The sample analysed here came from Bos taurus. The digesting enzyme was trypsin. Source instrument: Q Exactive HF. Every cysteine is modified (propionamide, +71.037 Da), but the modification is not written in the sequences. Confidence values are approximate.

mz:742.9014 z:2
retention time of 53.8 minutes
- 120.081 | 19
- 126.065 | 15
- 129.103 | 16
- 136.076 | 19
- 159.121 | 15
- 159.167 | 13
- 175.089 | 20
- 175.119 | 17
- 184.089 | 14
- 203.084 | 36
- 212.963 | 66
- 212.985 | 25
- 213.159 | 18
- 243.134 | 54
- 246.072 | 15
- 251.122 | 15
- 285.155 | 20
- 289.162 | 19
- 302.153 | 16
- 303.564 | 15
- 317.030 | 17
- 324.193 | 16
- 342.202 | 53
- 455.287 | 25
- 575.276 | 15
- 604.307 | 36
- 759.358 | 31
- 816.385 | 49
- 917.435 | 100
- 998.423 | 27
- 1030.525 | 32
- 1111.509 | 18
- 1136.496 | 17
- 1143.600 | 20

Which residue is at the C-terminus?
The residue is lysine (K).

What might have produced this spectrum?
ELVLITGPSDNQAK - near certain

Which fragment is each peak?
129.10: y(1)-H2O
213.16: LV internal
243.13: b(2)
324.19: b(3)-H2O
342.20: b(3)
455.29: b(4)
575.28: y(5)
759.36: y(7)
816.39: y(8)
917.44: y(9)
1030.53: y(10)
1143.60: y(11)

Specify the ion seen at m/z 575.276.
m/z 575.276 = y(5); the last 5 residues (DNQAK), charge 1+.